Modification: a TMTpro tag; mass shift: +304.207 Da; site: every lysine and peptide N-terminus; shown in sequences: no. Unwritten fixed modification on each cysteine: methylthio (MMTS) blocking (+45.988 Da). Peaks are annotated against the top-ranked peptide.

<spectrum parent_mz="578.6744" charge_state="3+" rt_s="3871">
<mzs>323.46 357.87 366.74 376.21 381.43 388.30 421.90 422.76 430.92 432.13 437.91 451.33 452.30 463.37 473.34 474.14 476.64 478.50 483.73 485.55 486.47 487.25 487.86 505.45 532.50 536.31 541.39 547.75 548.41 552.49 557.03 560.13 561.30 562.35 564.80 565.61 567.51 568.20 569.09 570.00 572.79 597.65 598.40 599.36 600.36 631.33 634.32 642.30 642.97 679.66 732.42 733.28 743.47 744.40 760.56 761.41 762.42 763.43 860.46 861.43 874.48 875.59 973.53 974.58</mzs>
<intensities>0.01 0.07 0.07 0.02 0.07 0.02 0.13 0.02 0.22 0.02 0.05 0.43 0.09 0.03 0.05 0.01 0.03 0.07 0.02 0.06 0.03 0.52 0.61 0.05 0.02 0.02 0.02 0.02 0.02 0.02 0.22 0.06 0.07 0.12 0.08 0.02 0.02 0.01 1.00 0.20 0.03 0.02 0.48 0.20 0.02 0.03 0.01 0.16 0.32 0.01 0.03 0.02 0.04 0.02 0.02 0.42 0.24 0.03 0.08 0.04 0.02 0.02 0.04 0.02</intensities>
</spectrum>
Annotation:
y1 451.33
y2 598.40
y3 761.41
y4 874.48
b2 463.37
b4 631.33
b5 732.42
b5++ 366.74
b6 860.46
b6++ 430.92
b7 973.53
b7++ 487.25
b8++ 569.09
b9++ 642.30
y3-H2O 743.47
b6-H2O++ 421.90
y1 13C 452.30
y2 13C 599.36
y3-H2O 13C 744.40
y3 13C 762.42
b6 13C 861.43
b7 13C 974.58
Candidate: ASPATQIYFK
Conf.: 99%
Competing matches: nothing close
Share of listed intensity explained: 62%
Cleavages seen: 7 of 9
Species: Homo sapiens
Order taken from the database: A1-S2, P3-A4

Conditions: Sample: Homo sapiens. Sample conditions: strain: neuroblastoma cell line expressing inducible ALK-BirA*; material: cells; extract: streptavidin pull-down of biotinylated proteins. Peptides were produced with trypsin as the protease. Peptides were fragmented with CID and the spectra were recorded on Orbitrap Fusion Lumos. MS2 resolution: low (0.5 m/z tolerance).